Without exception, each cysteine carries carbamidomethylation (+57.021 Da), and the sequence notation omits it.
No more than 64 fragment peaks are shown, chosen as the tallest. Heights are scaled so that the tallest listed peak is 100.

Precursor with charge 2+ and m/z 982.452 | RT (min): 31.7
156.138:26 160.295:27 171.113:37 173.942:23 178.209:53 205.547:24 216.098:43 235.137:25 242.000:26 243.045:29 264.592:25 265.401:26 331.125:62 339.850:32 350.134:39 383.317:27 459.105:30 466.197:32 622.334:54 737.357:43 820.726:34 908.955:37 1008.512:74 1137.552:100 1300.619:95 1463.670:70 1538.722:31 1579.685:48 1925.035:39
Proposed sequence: AVSQDYYEGTIDMTSRK
Confidence: good, 90%
Chemical formula: C83H130N22O31S
Calculated monoisotopic mass: 1962.8993 Da
Backbone bonds with an ion: 7 of 16
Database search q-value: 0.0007
Observed mass: 1962.889 Da
Residues whose order the peaks leave open: A1-V2, S3-D5, G9-I11, M13-K17
Identified fragments:
ion	m/z
b2	171.113
int SQD	331.125
int YEG	350.134
y5	622.334
y6	737.357
y9	1008.512
y10	1137.552
y11	1300.619
y12	1463.670

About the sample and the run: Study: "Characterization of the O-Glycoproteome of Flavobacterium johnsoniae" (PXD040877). Derived from Flavobacterium johnsoniae UW101. Experimental condition: strain: UW101; extract: SDS-PAGE gel bands, trypsin digest. Protein digestion was performed with trypsin. These spectra were measured on Orbitrap Fusion Lumos.